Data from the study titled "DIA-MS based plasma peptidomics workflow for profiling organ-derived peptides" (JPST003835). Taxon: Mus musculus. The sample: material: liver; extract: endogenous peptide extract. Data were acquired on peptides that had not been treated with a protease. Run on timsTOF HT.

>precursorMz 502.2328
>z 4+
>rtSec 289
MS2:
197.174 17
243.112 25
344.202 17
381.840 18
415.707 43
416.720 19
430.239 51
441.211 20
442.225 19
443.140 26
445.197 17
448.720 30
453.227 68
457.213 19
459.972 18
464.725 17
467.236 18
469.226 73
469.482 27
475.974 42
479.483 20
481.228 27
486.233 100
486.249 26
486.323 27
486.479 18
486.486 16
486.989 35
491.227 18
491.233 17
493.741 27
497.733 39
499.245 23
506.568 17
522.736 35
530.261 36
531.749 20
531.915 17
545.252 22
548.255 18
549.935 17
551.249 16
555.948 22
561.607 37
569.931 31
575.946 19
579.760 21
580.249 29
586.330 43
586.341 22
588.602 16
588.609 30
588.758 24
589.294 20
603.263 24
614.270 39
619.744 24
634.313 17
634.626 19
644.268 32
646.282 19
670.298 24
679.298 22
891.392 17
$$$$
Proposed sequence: ARETKEDDTAGTRM[Oxidation]QGHS
Match confidence: 90%
Mods: oxidation on M14
Mass error: +5.1 ppm
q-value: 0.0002
Protein: Dihydropyrimidinase (Dpys, Q9EQF5)
Precursor neutral mass: 2004.902 Da
Ions assigned: 486.233 (precursor-CH4SO^4), 415.707 (b7^2), 586.330 (b5), 614.270 (y12-CH4SO^2), 497.733 (precursor-H2O^4), 522.736 (y10-NH3^2), 580.249 (y11-NH3^2), 243.112 (y2), 588.758 (y11^2), 579.760 (y11-H2O^2), 441.211 (b4-NH3), 646.282 (y12^2), 445.197 (y8^2), 588.602 (b16^3)